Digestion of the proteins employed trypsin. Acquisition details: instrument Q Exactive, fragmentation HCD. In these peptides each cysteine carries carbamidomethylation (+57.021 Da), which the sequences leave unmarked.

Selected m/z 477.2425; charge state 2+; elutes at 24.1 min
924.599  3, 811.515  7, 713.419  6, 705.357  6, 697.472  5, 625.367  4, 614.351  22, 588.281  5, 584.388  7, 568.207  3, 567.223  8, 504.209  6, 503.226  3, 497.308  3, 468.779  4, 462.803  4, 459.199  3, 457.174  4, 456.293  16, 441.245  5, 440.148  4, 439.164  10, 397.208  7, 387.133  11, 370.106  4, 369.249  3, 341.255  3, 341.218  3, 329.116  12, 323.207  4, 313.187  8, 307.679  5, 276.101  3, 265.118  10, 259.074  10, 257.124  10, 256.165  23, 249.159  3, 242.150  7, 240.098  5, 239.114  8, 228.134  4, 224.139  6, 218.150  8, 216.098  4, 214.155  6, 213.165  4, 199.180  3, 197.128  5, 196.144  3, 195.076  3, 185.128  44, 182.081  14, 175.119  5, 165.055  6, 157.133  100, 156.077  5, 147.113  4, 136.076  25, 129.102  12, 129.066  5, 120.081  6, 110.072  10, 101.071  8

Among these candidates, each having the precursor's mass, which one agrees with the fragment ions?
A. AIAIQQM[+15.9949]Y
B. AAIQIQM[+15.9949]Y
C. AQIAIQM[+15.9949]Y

Option A.

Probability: 99%
Assigned peaks:
- 101.07: imm(Q)
- 136.08: imm(Y)
- 157.13: a2
- 182.08: y1
- 185.13: b2
- 214.16: int(IQ-CO)
- 242.15: int(IQ)
- 256.17: b3
- 257.12: int(QQ)
- 265.12: y2-CH4SO
- 276.10: int(QM[+15.9949])
- 313.19: int(AIQ)
- 329.12: y2
- 341.26: a4
- 369.25: b4
- 439.16: y3-H2O
- 440.15: y3-NH3
- 441.25: int(AIQQ)
- 457.17: y3
- 497.31: b5
- 567.22: y4-H2O
- 568.21: y4-NH3
- 625.37: b6
- 705.36: y6-CH4SO